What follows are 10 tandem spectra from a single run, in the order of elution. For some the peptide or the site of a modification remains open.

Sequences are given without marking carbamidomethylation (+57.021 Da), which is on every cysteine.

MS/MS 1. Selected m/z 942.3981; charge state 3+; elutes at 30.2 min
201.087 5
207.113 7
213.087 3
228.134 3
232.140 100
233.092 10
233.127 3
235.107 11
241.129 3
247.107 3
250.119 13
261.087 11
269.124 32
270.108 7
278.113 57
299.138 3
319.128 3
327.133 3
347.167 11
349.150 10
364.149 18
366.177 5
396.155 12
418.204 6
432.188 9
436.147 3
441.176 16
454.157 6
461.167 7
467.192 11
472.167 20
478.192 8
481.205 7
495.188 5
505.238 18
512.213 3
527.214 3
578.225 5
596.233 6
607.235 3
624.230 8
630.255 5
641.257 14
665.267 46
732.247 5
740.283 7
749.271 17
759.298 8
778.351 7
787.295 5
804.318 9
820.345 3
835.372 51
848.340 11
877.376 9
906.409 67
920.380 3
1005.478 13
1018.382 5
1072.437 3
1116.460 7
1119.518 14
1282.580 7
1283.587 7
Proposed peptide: YNYAEYPGNPN[Deamidated]GSDYNVAGICSADGR
Probability: 90%
Peaks accounted for: y2 (232.140); y9 (906.409); b2 (278.113); y8 (835.372); y6 (665.267); internal PGN (269.124); internal PN[Deamidated]GSD (472.167); internal YAE (364.149); y5 (505.238); b3 (441.176); b5 (641.257); y11 (1119.518); y10 (1005.478); a2 (250.119); b2-NH3 (261.087); y3 (347.167); internal YA (235.107); internal NYA (349.150); y17(2+) (877.376); b6 (804.318); internal YPGN (432.188); internal NYAE (478.192); b5-NH3 (624.230); internal PGNPN[Deamidated] (481.205); internal PN[Deamidated]G (270.108); internal YA-CO (207.113); y7 (778.351); y12 13C (1283.587); y12 (1282.580); y4 (418.204); internal AE (201.087); b6-NH3 (787.295); b4-NH3 (495.188); internal PGNP (366.177); b4 (512.213); internal PN[Deamidated] (213.087); internal VAG (228.134); b9 (1072.437); internal YAEY (527.214)

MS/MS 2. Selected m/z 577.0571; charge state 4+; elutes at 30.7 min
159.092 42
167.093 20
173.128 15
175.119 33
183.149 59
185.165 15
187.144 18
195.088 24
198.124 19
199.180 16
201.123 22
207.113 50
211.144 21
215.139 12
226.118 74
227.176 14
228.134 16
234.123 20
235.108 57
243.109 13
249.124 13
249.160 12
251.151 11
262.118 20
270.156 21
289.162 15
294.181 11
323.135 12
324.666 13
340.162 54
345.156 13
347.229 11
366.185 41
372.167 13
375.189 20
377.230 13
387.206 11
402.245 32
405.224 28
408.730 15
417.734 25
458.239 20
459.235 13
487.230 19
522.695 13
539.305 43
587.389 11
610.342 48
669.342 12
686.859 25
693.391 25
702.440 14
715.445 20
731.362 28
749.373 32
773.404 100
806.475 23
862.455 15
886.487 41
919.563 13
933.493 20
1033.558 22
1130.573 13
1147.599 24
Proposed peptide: PIGHWGTIAPQNFIYAHLNR
Probability: 99%
Peaks accounted for: y6 (773.404); internal PQ (226.118); a2 (183.149); internal YA (235.108); internal PQN (340.162); internal YA-CO (207.113); y5 (610.342); y4 (539.305); imm W (159.092); b7-H2O(2+) (366.185); y7 (886.487); y1 (175.119); y3 (402.245); b7 (749.373); b7-H2O (731.362); b4 (405.224); y11(2+) (686.859); internal GH (195.088); y9 (1147.599); y8 (1033.558); y4(2+) (270.156); b2 (211.144); internal NF-CO (234.123); b9 (933.493); b7(2+) (375.189); y11(3+) (458.239); internal GH-CO (167.093); internal NF (262.118); internal PQNF (487.230); internal PQ-CO (198.124); internal TI-CO (187.144); internal LN (228.134); b8 (862.455); y2 (289.162); internal WGT (345.156); internal YAH (372.167); a4 (377.230); b6(2+) (324.666); y9-NH3 (1130.573); internal QN (243.109); internal TI (215.139); internal HL (251.151); y6(2+) (387.206)

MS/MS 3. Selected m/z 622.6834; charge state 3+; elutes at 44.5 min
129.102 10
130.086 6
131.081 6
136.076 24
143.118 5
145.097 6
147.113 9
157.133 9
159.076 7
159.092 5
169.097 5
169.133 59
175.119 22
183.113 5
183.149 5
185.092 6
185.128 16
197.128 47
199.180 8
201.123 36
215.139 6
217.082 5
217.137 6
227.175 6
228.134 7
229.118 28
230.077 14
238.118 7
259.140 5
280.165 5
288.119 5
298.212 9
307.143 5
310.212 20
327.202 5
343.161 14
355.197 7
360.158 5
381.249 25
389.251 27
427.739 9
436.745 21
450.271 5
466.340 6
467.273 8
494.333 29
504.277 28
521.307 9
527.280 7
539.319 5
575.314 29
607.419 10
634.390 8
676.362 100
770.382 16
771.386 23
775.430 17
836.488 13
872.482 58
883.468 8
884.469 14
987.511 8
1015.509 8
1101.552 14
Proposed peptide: GTPVIALINDPVTADLTR
Probability: 99%
Peaks accounted for: y6 (676.362); internal PV-CO (169.133); y8 (872.482); internal PV (197.128); internal VT (201.123); y5 (575.314); internal PVIAL (494.333); internal DL (229.118); y4 (504.277); y3 (389.251); internal PVIA (381.249); y1 (175.119); y8(2+) (436.745); internal PVI (310.212); y7 (775.430); internal IA (185.128); y10 (1101.552); internal ND (230.077); internal IND (343.161); internal PVIALI (607.419); y8-H2O(2+) (427.739); internal IA-CO (157.133); b6-H2O (521.307); internal IAL (298.212); y9 (987.511); internal LI-CO (199.180); b7-H2O (634.390); b2 (159.076); b3-H2O (238.118); a3 (228.134); b4 (355.197); internal LT (215.139); internal LI (227.175); a2 (131.081); a4 (327.202); b6 (539.319); internal VT-H2O (183.113); y2-NH3 (259.140); b5-H2O (450.271); internal TAD (288.119)

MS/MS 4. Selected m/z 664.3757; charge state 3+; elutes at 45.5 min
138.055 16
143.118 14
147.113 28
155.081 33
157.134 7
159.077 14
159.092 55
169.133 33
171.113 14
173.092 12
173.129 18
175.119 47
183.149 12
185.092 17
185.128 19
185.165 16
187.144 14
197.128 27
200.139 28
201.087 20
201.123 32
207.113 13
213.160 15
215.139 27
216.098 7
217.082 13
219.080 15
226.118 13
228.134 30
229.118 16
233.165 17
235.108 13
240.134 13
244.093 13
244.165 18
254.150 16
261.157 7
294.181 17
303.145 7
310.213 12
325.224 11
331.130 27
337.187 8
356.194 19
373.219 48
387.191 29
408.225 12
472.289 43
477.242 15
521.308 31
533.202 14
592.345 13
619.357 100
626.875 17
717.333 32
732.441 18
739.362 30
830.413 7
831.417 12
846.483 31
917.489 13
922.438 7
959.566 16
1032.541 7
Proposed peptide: GPVVEEQPPVLNIFVPTR
Probability: 99%
Peaks accounted for: y5 (619.357); y3 (373.219); y1 (175.119); y4 (472.289); b2 (155.081); y7 (846.483); y9-NH3(2+) (521.308); y4-NH3(2+) (228.134); b7 (739.362); y3-NH3 (356.194); y6 (732.441); internal PPV (294.181); y11(2+) (626.875); b3 (254.150); y8 (959.566); internal PVL (310.213); b10 (1032.541)

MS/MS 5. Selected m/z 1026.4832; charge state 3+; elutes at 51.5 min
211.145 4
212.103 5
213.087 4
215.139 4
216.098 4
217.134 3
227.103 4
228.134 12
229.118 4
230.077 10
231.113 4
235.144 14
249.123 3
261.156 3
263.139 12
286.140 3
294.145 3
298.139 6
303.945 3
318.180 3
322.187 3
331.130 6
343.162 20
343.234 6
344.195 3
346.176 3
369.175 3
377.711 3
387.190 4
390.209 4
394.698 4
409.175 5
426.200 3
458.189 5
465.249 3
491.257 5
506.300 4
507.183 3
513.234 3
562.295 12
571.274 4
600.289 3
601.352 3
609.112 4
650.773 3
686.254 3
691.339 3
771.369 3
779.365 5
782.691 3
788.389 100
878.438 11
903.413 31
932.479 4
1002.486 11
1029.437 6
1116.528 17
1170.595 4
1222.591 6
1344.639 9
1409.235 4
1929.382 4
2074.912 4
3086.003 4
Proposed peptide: VYYSCENLFTIDNLDINVDPEATSQR isolated at M+1
Probability: 95%
Peaks accounted for: y7 (788.389); y8 (903.413); internal IDN (343.162); y10 (1116.528); a2 (235.144); y5 (562.295); internal NL (228.134); b2 (263.139); y9 (1002.486); internal DN (230.077); y12 (1344.639); b8 (1029.437); internal PEA (298.139); internal DNLD (458.189); y4 (491.257); internal ID (229.118); y7(2+) (394.698); internal TI (215.139); y3 (390.209); internal DP (213.087); internal PE (227.103); internal FT-H2O (231.113); internal SQ (216.098); b3 (426.200); b4 (513.234); y6 (691.339); y7-NH3 (771.369); internal FT (249.123)

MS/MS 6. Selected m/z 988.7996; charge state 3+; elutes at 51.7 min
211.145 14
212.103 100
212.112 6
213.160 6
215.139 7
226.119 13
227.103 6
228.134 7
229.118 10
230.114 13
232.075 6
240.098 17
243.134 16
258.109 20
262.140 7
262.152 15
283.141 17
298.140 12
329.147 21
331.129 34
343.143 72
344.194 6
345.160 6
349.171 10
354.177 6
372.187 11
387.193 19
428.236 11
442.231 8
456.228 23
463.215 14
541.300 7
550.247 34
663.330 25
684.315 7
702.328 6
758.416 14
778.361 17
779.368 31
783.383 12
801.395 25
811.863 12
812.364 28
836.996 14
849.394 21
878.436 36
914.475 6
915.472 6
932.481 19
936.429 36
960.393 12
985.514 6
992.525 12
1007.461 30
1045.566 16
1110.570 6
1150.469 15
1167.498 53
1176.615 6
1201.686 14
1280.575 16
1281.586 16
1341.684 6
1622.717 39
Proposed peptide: AASAACLGVLAEQVPNMICASADLSNSDK isolated at M+1
Probability: 95%
Peaks accounted for: b3-H2O (212.103); internal PNM (343.143); y11 (1167.498); y15 (1622.717); y9 (936.429); y5 (550.247); y7 13C (779.368); y10 (1007.461); y15(2+) 13C (812.364); y6 (663.330); b9 (801.395); internal PNMI (456.228); internal AEQ (329.147); y8 (849.394); internal EQ (258.109); internal EQ-H2O (240.098); b4-H2O (283.141); y7 (778.361); y12 13C (1281.586); y12 (1280.575); y11-NH3 (1150.469); y4 (463.215); b3 (230.114); y15(2+) (811.863); b9-H2O (783.383); b5 (372.187); internal DL (229.118); y3 (349.171); internal LAEQ (442.231); internal QV (228.134); b8-H2O (684.315); y2 (262.140); b10 13C (915.472); internal VL (213.160); internal ACL (345.160); a5 (344.194); b11 (985.514); b10 (914.475); b14 (1341.684); b5-H2O (354.177); b8 (702.328); internal AC (232.075)

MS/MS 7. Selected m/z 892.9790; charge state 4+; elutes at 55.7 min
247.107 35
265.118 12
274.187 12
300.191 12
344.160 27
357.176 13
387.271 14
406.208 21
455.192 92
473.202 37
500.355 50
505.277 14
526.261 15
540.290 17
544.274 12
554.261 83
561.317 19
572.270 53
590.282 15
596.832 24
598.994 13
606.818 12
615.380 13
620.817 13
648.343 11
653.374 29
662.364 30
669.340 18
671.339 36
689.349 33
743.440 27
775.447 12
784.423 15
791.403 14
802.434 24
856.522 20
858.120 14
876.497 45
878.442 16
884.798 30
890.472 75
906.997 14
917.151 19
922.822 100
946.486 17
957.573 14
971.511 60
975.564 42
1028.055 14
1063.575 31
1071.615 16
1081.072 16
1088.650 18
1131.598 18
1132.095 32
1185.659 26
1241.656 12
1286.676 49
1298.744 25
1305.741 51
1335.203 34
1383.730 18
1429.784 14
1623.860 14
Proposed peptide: EPYTVVIPPPNVTGVLHMGHMLNNTIQDILVR isolated at M+1
Probability: 99%
Peaks accounted for: y25(3+) (922.822); y24(3+) (890.472); b5-H2O (572.270); y4 (500.355); y23(2+) (1286.676); b4-H2O (473.202); b6-H2O (671.339); internal YT-H2O (247.107); y24(2+) (1335.203); b6 (689.349); y20(2+) 13C (1132.095); y6 (743.440); y10 (1185.659); y11 (1298.744); b7 (802.434); internal PPPN (406.208); y7 (856.522); y25(2+) (1383.730); y20(2+) (1131.598); y16(2+) (946.486); y9 (1071.615); y19(2+) (1081.072); b7-H2O (784.423); b5 (590.282); y14 (1623.860); internal PPPNV (505.277); y8 (957.573); y12 (1429.784); y3 (387.271); y23(3+) (858.120); internal IQD (357.176); y5 (615.380); y2 (274.187); internal TVV (300.191); internal YT (265.118)

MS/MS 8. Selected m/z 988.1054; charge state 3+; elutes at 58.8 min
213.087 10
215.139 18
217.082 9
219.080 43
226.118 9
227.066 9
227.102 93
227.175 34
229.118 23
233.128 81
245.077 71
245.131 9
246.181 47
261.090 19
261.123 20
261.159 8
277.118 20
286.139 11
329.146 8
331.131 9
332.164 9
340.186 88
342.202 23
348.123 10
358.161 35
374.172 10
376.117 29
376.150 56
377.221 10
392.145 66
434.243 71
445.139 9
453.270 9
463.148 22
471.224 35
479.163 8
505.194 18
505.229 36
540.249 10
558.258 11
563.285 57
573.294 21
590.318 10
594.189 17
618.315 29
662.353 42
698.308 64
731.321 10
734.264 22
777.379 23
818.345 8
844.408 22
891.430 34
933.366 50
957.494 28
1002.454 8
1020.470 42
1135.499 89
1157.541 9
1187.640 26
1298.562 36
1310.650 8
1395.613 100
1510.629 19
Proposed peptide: LLDEFPELMSM[Oxidation]EDPYDENDVEGMVK isolated at M+1
Probability: 60%
Next best: LLDEFPELM[Oxidation]SMEDPYDENDVEGMVK isolated at M+1 40%
The doubt is over which residue is modified.
Peaks accounted for (top candidate): y12 (1395.613); internal PE (227.102); y10 (1135.499); internal PEL (340.186); internal PY-CO (233.128); internal DE (245.077); y4 (434.243); internal DEF (392.145); y12(2+) (698.308); y5 (563.285); internal DPY (376.150); y2 (246.181); internal MS (219.080); y6 (662.353); y9 (1020.470); internal LDEF (505.229); y11 (1298.562); internal LDE (358.161); internal PELM (471.224); y8 (891.430); b2 (227.175); b5 (618.315); b8 (957.494); b3 (342.202); y7 (777.379); internal LD (229.118); b7 (844.408); internal PYDEND (734.264); internal EF (277.118); internal PY (261.123); y13 (1510.629); internal EDPY (505.194); internal PELMS (558.258); internal VEG (286.139); internal DP (213.087); a5 (590.318); y3 (377.221); internal EFP (374.172); internal LMS (332.164); internal DE-H2O (227.066); internal DE-CO (217.082); b10-H2O (1157.541); internal LM (245.131); y9-H2O (1002.454); internal NDV (329.146)

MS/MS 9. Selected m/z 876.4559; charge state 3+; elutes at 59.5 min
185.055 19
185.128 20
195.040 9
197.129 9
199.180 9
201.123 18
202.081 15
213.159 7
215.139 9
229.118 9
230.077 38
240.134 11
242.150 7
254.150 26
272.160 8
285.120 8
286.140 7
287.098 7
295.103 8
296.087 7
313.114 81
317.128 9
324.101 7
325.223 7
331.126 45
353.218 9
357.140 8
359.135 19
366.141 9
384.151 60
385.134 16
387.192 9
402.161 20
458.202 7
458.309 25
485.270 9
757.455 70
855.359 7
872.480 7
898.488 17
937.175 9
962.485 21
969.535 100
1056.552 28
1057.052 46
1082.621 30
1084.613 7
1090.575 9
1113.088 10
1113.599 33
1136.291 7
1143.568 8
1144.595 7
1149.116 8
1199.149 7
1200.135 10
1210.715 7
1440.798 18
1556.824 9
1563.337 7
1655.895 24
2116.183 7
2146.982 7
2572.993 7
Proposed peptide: DNTALGDWVVDTEKLPDGIEGLLR isolated at M+1
Probability: 90%
Peaks accounted for: y9 (969.535); b3-H2O (313.114); y7 (757.455); b4-H2O (384.151); y19(2+) 13C (1057.052); b3 (331.126); b2 (230.077); y20(2+) 13C (1113.599); y10 (1082.621); y19(2+) (1056.552); y4 (458.309); b4 (402.161); internal AL (185.128); internal GDW (359.135); y13 (1440.798); b4-NH3 (385.134); a2 (202.081); y20(2+) (1113.088); y9(2+) (485.270); internal LGD (286.140); b8-H2O (855.359); internal GDWV (458.202); internal ALG (242.150); y8 (872.480); y11 (1210.715)

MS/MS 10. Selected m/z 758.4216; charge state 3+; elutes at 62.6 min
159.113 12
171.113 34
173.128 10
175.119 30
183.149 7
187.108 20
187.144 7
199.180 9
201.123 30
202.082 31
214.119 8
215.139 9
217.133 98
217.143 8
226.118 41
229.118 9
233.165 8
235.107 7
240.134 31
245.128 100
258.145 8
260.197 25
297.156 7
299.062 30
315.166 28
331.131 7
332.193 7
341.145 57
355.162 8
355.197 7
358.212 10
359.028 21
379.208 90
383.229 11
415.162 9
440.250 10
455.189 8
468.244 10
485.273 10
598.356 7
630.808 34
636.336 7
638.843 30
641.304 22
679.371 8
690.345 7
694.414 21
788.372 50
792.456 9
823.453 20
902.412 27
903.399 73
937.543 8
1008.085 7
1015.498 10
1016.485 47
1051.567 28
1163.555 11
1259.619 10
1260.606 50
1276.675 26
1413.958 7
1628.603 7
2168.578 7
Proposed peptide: not identified

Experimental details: The sample was digested using trypsin. How were the spectra acquired? On Q Exactive, using HCD.